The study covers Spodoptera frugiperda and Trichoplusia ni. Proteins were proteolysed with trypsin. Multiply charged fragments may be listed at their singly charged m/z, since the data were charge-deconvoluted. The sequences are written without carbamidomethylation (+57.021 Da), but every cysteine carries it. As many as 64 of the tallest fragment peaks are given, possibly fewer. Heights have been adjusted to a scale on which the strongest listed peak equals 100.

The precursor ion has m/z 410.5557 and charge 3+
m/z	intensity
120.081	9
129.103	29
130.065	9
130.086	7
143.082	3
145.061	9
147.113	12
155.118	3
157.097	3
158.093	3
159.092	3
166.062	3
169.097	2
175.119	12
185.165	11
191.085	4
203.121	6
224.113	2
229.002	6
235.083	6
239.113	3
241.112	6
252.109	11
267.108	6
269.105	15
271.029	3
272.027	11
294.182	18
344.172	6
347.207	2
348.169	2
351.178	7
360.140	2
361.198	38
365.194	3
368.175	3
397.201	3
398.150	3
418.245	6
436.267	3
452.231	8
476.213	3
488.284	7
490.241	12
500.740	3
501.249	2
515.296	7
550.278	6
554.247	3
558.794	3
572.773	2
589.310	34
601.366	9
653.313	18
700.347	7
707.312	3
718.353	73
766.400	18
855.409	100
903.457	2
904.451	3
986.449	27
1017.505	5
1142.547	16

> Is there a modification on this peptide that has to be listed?
None to report.

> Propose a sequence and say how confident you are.
* LVNHLTEEFK | 99%

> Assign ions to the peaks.
y1 +K	147.113
y2 +F	294.182
y5 +TEE	653.313
y6 +L	766.400
y7 +H	903.457
y7 2+	452.231
y8 +N	1017.505
y9 2+ +V	558.794
y1-H2O	129.103
y1-NH3	130.086
y8-NH3 2+	500.740
y9-NH3 2+	550.278
a2	185.165
F immonium	120.081

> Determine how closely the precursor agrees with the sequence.
The m/z should be 410.5557 in theory, so the error is +0.1 ppm.

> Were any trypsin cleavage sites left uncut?
The peptide contains none.

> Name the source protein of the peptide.
Heat shock protein 68-like (LOC113495560, A0A7E5VPA1, Trichoplusia ni), residues 235 to 244; it is shared, with other genes numbering 1.